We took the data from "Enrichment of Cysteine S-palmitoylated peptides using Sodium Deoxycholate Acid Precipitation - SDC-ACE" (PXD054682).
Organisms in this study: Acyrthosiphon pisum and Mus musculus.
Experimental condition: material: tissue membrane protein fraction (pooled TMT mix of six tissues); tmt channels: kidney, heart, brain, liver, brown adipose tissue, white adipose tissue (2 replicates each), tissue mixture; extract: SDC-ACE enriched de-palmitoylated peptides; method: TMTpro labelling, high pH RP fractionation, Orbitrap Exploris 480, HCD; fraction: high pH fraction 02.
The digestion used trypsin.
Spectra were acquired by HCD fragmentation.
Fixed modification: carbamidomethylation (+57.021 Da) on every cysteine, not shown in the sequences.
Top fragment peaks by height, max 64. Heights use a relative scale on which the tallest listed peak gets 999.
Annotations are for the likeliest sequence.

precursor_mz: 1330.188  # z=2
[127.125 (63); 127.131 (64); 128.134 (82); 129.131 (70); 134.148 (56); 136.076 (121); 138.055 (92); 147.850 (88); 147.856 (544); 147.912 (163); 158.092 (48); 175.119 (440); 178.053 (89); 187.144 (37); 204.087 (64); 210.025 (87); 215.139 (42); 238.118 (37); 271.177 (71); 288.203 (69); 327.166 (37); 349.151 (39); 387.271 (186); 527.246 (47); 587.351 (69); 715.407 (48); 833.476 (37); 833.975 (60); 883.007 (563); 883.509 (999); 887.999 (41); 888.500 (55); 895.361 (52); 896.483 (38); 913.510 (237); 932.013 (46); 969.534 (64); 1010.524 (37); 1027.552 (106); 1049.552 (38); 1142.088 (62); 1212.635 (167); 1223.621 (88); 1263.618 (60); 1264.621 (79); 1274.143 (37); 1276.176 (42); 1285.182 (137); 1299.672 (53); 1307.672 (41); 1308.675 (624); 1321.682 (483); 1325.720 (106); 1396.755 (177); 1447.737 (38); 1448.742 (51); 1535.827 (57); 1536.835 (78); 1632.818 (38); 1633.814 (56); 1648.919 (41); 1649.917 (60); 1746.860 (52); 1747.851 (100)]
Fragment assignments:
883.509,y16++ 13C
883.007,y16++
1321.682,p-NH3++
175.119,y1+
913.510,y8+
387.271,y3+
1396.755,y13+
1212.635,y11+
136.076,Imm-Y
1027.552,y9+
1325.720,y12+
1747.851,b16+ 13C
1264.621,b11+ 13C
1536.835,y14-NH3+ 13C
271.177,y2-NH3+
288.203,y2+
587.351,y5+
1263.618,b11+
833.975,y15++ 13C
1649.917,y15-NH3+ 13C
1535.827,y14-NH3+
1633.814,b15+ 13C
1746.860,b16+
895.361,b8+
1448.742,b13+ 13C
715.407,y6+
158.092,y1-NH3+
527.246,int. PTQAE
932.013,y17-NH3++
215.139,b2+
1648.919,y15-NH3+
349.151,int. YGQ
896.483,y8-NH3+
1632.818,b15+
1447.737,b13+
327.166,int. PTQ
187.144,a2+
833.476,y15++
1010.524,y9-NH3+
Peptide candidates:
* ITYGQCGDVLRALGQNPTQAEVLR (99%)
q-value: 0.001